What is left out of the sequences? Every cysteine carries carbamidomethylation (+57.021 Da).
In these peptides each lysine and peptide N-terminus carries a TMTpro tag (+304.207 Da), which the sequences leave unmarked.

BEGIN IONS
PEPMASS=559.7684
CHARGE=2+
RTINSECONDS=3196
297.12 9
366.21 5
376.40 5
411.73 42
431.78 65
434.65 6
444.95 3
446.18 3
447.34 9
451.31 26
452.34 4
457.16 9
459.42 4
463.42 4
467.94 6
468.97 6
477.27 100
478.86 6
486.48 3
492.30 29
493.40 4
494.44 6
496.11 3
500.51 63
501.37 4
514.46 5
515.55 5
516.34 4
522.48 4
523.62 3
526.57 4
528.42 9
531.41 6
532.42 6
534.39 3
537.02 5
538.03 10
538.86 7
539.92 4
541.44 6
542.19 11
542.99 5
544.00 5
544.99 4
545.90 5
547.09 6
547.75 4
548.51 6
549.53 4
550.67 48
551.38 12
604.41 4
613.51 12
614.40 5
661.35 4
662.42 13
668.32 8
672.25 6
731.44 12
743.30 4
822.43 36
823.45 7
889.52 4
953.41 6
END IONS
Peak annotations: 297.12 y2, 376.40 b1, 447.34 b2, 457.16 y3, 534.39 b3, 550.67 precursor-H2O++, 662.42 b4, 672.25 y5, 743.30 y6, 822.43 b5, 823.45 b5 isotope, 953.41 b6
Top candidate: AASQCMF 99%
PTMs: only the fixed ones
Formula: C41[13C]7H76N10[15N]2O14S2
Calculated mass: 1117.5221 Da
Error: +0.1 ppm
Bonds covered: 6 of 6
Taxon: Homo sapiens
Specificity: one end was not made by the enzyme

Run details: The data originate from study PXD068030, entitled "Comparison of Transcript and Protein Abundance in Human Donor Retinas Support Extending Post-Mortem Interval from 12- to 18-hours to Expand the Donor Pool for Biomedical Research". Sample: Homo sapiens. The study tested whether extending the post-mortem interval from 12 to 18 hours changes transcript and protein abundance in human donor retinas. Paired eyes from 7 donors were used: the right eye retina was preserved at 12 hours and the left eye at 18 hours. Proteins were measured by TMTpro 16-plex quantitative proteomics, with all samples in one multiplex split into high-pH fractions. Sample details: material: retina (macular punch inferior to fovea); mixed in multiplex: post-mortem interval 12 h and 18 h, 7 donors; fraction: high pH fraction 21% acetonitrile. The digestion used trypsin. These are CID spectra acquired on Orbitrap Eclipse. The fragment scans are low resolution (about ±0.5 m/z).